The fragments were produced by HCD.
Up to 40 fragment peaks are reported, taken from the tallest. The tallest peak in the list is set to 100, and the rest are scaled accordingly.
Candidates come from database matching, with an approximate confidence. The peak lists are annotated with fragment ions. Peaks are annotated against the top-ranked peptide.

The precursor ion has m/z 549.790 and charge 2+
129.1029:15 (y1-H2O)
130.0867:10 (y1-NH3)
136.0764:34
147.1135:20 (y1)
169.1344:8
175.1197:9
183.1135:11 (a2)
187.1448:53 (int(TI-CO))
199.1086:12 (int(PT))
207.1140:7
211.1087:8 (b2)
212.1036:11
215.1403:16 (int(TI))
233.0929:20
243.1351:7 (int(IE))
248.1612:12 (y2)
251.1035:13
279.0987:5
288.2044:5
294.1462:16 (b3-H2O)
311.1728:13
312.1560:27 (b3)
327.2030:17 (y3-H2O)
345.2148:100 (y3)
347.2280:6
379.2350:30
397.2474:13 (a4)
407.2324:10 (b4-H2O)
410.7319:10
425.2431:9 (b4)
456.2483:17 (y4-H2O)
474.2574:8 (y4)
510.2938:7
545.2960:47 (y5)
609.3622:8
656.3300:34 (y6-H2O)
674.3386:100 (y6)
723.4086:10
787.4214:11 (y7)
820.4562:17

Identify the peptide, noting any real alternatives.
(pyro)-QVTIEAEPTK (99%)